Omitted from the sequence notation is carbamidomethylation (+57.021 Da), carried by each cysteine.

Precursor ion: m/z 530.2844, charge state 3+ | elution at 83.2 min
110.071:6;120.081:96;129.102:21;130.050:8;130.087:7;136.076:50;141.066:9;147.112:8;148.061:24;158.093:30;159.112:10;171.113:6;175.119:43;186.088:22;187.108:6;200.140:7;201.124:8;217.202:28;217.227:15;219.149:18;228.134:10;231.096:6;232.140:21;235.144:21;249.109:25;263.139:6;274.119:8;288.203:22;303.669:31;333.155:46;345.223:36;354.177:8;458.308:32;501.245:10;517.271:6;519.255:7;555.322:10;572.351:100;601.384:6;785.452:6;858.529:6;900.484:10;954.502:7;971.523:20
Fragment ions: 175.119 [y1] | 232.140 [y2] | 345.223 [y3] | 458.308 [y4] | 572.351 [y5] | 785.452 [y7] | 900.484 [y8] | 971.523 [y9] | 186.088 [b2] | 333.155 [b3] | 519.255 [b5] | 555.322 [y5-NH3] | 954.502 [y9-NH3] | 501.245 [b5-H2O] | 158.093 [a2] | 159.112 [internal-VS-CO] | 171.113 [internal-VA] | 187.108 [internal-VS] | 200.140 [internal-NI-CO] | 228.134 [internal-NI] | 120.081 [imm F]
Match: NAFVSVADNVNIIGR
Reliability: 99%
Modifications: none
Chemical formula: C69H113N21O22
Theoretical neutral mass: 1587.8369 Da
Backbone bonds with an ion: 11 of 14
Source protein: YitT family protein (IGS65_007275, A0AAX1K184)
Species: Streptococcus mutans
Observed mass: 1587.831 Da

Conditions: In terms of species, the sample is from Streptococcus mutans serotype C. Sample conditions: material: cytoplasmic membrane; medium: Terleckyj defined medium; genotype: wild type. Enzymatic digestion was performed using trypsin. The peptides were measured on Q Exactive HF.